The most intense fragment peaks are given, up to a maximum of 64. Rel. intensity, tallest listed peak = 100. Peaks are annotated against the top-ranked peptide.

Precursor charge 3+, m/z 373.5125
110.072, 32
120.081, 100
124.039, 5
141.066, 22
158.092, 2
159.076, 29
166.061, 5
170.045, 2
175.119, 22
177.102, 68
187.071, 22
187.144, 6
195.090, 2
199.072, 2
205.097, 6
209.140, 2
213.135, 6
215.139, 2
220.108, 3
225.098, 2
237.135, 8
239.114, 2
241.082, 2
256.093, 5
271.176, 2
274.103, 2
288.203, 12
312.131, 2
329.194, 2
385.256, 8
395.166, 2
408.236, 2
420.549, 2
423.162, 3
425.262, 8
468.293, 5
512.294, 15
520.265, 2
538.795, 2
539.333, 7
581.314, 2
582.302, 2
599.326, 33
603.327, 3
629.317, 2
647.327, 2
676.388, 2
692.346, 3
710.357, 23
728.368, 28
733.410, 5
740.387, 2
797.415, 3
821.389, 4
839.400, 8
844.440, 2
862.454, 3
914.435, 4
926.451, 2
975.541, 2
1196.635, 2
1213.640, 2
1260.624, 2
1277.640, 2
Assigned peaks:
y1: 175.119
y2: 288.203
y3: 425.262
y3++: 213.135
y4: 512.294
y5: 599.326
y6: 728.368
y8: 914.435
b2: 205.097
y1-NH3: 158.092
y2-NH3: 271.176
y3-NH3: 408.236
y5-H2O: 581.314
y5-NH3: 582.302
y6-H2O: 710.357
y7-H2O: 839.400
a2: 177.102
internal-GE-CO: 159.076
internal-GE: 187.071
internal-SH: 225.098
internal-SSH: 312.131
immonium H: 110.072
immonium F: 120.081
Peptide call: GFGEESSHLR (0.99)
Precursor mass error: +0.4 ppm; Share of listed intensity explained: 75%; Bonds covered: 7 of 9; Neutral mass: 1117.516 Da; Residues whose order the peaks leave open: G1-F2, G3-E4

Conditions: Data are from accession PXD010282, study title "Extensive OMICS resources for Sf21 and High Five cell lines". Species listed for the study: Spodoptera frugiperda and Trichoplusia ni. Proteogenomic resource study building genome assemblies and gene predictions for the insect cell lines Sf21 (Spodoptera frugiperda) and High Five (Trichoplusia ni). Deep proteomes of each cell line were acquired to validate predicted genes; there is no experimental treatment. Conditions of this sample: strain: Sf21; material: cells; extract: tryptic peptides, high pH reversed-phase prefractionated; method: MaxQuant Andromeda peak list, HCD FTMS. Digest: trypsin. These are deconvoluted peaks, so an ion of higher charge, the precursor included, can appear at its 1+ m/z.